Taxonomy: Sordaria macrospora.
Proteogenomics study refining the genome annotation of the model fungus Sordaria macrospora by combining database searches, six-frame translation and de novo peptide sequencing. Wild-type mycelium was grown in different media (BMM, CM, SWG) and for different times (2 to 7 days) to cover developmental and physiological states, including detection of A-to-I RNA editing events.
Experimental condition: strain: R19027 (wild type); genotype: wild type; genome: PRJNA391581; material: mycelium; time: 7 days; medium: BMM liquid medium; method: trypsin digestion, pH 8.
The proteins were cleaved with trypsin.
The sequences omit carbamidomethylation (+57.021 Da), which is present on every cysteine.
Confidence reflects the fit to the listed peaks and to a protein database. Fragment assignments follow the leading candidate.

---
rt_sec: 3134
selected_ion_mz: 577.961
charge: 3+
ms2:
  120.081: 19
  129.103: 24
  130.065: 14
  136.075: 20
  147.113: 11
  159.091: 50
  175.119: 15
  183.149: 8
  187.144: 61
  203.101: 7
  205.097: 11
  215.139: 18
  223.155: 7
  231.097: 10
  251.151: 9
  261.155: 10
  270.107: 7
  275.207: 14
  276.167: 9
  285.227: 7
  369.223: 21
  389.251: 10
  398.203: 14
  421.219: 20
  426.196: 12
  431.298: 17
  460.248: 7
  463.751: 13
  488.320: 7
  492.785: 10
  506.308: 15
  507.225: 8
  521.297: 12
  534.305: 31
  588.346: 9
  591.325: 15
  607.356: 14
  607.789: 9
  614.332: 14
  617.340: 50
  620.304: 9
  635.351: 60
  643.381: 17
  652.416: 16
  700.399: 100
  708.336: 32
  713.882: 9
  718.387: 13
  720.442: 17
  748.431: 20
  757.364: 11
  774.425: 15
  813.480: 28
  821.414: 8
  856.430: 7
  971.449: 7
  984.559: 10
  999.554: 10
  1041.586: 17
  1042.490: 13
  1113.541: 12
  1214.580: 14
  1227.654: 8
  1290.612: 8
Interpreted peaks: 120.081 (F immonium), 129.103 (y1-H2O), 147.113 (y1), 187.144 (a2), 215.139 (b2), 507.225 (y4), 607.789 (y11^2+), 620.304 (y5), 757.364 (y6), 856.430 (y7), 971.449 (y8), 1042.490 (y9), 1113.541 (y10), 1214.580 (y11)
Interpretation: TLGFVTAADVHIACEK [0.99]
Modified residues: only the fixed ones; Elemental formula: C76H122N20O24S; Monoisotopic mass: 1730.8662 Da; Matched intensity: 20%; Bond coverage: 10 of 15; Source protein: Sulfite reductase [NADPH] subunit beta (SMACR_07163, A0A8S8ZTY8); Precursor neutral mass: 1730.861 Da
Likely co-fragmented peptide: SAM[Oxidation]AQWGPIWKEVGR, charge 3, m/z 577.96; its peaks: 175.119 (y1), 460.248 (y4), 588.346 (y5), 774.425 (y6), 984.559 (y8), 1041.586 (y9), 1227.654 (y10)